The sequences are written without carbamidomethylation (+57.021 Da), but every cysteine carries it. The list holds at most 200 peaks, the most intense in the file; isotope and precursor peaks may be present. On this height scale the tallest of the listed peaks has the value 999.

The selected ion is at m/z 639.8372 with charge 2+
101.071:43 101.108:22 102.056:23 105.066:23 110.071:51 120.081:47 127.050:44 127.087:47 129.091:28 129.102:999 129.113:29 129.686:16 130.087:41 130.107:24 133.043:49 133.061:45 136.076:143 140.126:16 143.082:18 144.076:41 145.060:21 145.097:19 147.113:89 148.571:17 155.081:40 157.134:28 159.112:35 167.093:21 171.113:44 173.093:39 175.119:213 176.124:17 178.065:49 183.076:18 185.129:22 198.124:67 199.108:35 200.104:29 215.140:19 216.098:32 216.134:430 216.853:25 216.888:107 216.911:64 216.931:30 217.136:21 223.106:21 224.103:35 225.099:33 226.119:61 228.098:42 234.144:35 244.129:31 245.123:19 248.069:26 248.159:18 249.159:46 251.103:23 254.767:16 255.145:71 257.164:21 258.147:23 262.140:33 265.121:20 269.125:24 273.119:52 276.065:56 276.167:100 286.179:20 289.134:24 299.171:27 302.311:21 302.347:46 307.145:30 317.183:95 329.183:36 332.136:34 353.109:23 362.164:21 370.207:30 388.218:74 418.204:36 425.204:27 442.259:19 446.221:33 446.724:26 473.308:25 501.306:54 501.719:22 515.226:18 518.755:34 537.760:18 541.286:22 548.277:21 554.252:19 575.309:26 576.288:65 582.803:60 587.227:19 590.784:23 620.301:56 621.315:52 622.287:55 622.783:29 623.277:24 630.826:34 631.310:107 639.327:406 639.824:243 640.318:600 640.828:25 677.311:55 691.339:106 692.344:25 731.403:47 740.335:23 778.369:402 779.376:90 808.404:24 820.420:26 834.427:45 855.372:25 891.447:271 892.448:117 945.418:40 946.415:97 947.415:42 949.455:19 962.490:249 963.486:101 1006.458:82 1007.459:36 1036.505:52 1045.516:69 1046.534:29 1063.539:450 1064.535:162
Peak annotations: y1 +R at 175.119, y2 +T at 276.167, y5 +NTE at 620.301, y6 +A at 691.339, y7 +S at 778.369, y8 +L at 891.447, y9 +A at 962.490, y10 +T at 1063.539, b2 +SK at 216.134, b3 +T at 317.183, b4 +A at 388.218, b5 +L at 501.306, y10-18 at 1045.516, b2-18 at 198.124, b2-17 at 199.108, b3-18 at 299.171, b4-18 at 370.207, a5 at 473.308, prec-18(2+) at 630.826, int SAN at 273.119, int TAL at 286.179, immonium K at 101.108, immonium E at 102.056, immonium R at 129.113, y1 13C at 176.124, y6 13C at 692.344, y7 13C at 779.376, y8 13C at 892.448, y9 13C at 963.486, y10 13C at 1064.535
Top candidate: SKTALSANTETR (99%)
Modifications: none; Mass error: +1.8 ppm; Intensity explained: 36%; Bond coverage: 8 of 11

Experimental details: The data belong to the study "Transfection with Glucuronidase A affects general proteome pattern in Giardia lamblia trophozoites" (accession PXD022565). Organism(s): Giardia duodenalis assemblage B. Proteins were cut into peptides with trypsin. Mass spectrometer: Q Exactive HF. Fragmentation method: HCD.